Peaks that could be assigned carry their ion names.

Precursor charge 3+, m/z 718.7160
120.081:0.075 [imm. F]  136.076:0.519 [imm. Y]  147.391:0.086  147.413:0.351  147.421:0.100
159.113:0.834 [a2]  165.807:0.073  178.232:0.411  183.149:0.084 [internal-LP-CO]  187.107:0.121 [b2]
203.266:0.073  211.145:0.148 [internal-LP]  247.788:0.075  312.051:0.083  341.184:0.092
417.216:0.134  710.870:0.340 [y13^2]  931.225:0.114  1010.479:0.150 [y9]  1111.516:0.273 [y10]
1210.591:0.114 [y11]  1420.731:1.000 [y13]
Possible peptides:
#1 SVYGLTLPLVTTEEGDKFGK: 0.90
Mods: none | Molecular formula: C98H156N22O32 | Bond coverage: 5 of 19 | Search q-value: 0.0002 | Species: Trichoplusia ni | Residues the ladder does not order: S1-V2, Y3-L7, P8-L9, T12-K20

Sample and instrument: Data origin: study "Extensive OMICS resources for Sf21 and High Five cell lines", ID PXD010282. Species in the dataset: Spodoptera frugiperda and Trichoplusia ni. Experimental condition: strain: High Five; material: cells; extract: tryptic peptides, high pH reversed-phase prefractionated; method: MaxQuant Andromeda peak list, HCD FTMS. enzyme=trypsin. Note that fragments of known charge are reported as if singly charged.